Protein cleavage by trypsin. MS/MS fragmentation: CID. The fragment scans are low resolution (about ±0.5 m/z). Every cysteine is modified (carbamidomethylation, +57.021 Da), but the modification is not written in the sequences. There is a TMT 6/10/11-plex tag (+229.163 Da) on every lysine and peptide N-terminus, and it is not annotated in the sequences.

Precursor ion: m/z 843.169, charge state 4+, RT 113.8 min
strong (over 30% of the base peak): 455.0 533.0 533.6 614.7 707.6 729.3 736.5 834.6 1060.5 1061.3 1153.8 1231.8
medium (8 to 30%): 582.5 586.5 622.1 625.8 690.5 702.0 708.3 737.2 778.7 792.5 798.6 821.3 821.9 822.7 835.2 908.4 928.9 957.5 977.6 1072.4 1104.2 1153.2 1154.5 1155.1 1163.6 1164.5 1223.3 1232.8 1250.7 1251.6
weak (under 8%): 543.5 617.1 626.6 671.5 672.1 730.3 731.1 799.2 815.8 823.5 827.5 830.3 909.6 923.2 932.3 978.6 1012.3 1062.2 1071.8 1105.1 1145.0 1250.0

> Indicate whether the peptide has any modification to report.
Yes; oxidation on M14.

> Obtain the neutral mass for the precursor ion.
The m/z less the proton mass (1.00728), all multiplied by 4, is 3368.647 Da.

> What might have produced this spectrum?
1. SLLFTGEGESPCCM[+15.9949]VDNYRPPQPLK, 0.99

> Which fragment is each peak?
455.0: y6++, 533.0: y7++, 543.5: b3, 586.5: y3, 614.7: y8++, 671.5: y9++, 690.5: b4, 707.6: y15+++, 736.5: y16+++, 798.6: y18+++, 834.6: b13++, 932.3: y13++, 957.5: b15++, 977.6: b7, 978.6: b7 isotope, 1012.3: y14++, 1060.5: y15++, 1072.4: b17++, 1104.2: y16++, 1153.8: b18++, 1163.6: b9, 1164.5: b9 isotope, 1231.8: b19++, 1250.7: b10, 1251.6: b10 isotope